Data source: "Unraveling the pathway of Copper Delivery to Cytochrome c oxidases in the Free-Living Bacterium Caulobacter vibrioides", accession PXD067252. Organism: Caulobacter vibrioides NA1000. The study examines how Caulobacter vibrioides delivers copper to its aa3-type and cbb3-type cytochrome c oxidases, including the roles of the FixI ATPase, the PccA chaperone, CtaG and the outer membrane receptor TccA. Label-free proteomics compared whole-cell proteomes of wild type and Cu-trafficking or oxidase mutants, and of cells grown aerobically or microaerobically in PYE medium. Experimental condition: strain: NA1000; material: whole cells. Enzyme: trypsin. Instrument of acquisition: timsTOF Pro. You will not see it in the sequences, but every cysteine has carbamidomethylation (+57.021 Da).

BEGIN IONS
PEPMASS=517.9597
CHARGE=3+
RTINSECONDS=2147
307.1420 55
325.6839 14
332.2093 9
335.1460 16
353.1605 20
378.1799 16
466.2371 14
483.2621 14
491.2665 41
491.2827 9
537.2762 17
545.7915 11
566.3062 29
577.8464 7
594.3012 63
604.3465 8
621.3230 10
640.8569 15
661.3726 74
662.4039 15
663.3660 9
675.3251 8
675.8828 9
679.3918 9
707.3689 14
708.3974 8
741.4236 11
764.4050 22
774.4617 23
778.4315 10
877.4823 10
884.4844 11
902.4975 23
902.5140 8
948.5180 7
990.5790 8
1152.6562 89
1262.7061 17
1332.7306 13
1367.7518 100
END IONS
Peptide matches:
  AISQHLQIGILACK - very strong
Elemental formula: C68H118N20O19S
Error: -1.9 ppm
Share of listed intensity explained: 56%
Protein: AMP nucleosidase (amn, A0A0H3C461)
Residues: 448-461
Organism: Caulobacter vibrioides
Precursor neutral mass: 1550.857 Da
Stretches of unproven order: A1-I2, C13-K14
Explained peaks:
1367.75  y12
1152.66  y10
661.37  y6
307.14  y2
491.27  y4
774.46  y7
537.28  b5
378.18  y3
640.86  y11^2
325.68  b6^2
466.24  int. ISQH
778.43  b7
902.51  y8
604.35  y5
948.52  b9